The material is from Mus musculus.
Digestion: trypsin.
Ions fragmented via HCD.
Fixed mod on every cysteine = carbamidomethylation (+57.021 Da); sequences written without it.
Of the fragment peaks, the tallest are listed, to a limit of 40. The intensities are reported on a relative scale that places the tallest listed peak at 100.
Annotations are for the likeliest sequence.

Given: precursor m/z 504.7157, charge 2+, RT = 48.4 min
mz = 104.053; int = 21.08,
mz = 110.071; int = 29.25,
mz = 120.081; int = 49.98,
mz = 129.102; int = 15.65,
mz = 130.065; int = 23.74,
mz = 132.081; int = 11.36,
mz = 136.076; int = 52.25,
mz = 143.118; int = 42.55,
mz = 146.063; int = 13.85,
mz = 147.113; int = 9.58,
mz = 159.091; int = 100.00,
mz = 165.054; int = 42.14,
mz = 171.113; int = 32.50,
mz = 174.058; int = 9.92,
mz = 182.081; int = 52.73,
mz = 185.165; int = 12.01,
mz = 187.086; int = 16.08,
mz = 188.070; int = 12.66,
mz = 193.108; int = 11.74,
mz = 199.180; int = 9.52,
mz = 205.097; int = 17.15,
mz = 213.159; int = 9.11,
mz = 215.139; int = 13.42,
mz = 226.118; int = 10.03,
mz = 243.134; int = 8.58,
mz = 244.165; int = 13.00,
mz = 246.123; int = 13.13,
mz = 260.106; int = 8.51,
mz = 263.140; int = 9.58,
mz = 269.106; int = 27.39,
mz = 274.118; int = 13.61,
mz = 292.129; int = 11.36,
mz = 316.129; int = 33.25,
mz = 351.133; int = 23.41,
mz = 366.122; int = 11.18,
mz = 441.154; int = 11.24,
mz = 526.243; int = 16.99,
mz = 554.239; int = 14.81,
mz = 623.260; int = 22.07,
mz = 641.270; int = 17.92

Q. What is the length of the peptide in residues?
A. Residues: 8.

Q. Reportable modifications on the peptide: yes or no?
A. Negative.

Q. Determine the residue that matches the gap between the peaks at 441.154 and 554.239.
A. The step is 113.085; leucine or isoleucine (L/I) has residue mass 113.084 and matches it.

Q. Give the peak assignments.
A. 182.081 [y1], 269.106 [b2], 441.154 [b4], 554.239 [b5], 641.270 [b6], 366.122 [b3-H2O], 623.260 [b6-H2O], 526.243 [a5], 143.118 [internal GI-CO], 171.113 [internal GI], 246.123 [internal SW-CO], 274.118 [internal SW], 104.053 [imm(M)], 110.071 [imm(H)], 136.076 [imm(Y)], 159.091 [imm(W)]

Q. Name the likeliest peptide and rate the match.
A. HMDGISWY - 0.99

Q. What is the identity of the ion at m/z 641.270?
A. What appears at m/z 641.270 is b6, namely the first 6 residues (HMDGIS), charge 1+.